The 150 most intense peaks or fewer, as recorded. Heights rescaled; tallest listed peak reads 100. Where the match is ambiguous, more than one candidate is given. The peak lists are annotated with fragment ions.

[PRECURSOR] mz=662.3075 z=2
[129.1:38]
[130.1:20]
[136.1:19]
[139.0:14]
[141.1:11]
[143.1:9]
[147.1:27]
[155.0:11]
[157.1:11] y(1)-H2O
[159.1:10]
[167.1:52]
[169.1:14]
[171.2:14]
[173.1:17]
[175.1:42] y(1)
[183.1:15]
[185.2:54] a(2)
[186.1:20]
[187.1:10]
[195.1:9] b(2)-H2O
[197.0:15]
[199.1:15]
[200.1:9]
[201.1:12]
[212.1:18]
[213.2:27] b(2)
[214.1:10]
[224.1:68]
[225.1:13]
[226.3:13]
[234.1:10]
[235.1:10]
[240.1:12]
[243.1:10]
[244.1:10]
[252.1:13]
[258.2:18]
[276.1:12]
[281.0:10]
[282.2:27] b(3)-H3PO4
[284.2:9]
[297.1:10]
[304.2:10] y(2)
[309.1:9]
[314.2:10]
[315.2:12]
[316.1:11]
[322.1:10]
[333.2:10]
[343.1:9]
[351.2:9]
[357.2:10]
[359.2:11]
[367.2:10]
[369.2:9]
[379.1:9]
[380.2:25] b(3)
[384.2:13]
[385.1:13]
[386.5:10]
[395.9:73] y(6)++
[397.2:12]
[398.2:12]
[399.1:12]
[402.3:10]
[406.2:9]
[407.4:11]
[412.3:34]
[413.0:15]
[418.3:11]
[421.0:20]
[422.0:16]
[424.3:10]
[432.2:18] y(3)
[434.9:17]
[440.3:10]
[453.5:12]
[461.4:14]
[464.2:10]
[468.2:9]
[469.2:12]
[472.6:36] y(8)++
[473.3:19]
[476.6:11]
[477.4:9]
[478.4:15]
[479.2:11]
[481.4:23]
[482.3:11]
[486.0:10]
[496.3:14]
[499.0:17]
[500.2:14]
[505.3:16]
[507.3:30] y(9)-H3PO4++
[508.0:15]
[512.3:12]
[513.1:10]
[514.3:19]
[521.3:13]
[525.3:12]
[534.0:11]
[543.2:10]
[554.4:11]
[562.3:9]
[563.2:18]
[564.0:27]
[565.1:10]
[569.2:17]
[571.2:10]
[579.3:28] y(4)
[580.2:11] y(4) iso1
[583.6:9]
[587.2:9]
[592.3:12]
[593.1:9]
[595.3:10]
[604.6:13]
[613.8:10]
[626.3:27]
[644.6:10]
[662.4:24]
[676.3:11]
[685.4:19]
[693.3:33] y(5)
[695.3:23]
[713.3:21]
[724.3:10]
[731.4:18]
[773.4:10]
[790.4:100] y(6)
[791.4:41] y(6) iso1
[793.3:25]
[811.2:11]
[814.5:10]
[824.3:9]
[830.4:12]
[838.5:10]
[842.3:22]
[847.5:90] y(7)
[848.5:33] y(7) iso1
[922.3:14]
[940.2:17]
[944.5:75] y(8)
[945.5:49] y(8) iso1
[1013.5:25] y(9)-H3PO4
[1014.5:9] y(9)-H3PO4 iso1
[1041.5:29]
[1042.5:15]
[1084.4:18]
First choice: VIS[+79.9663]PGPNFQER
Certainty: 99%
Also possible: none
Mods: phosphorylation on S3 | Calculated monoisotopic mass: 1322.6020 Da | Mass error: -1.2 ppm | Backbone bonds with an ion: 9 of 10 | Protein match: Palmdelphin (Palmd, Q9JHU2) | Protein positions: 276-286 | Taxon: Mus musculus | Measured neutral mass: 1322.600 Da | Order not shown by the fragments: V1-I2

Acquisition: Material from Mus musculus was analysed. These spectra were measured on Orbitrap Fusion Lumos. Expect fragment mass errors of up to 0.5 m/z.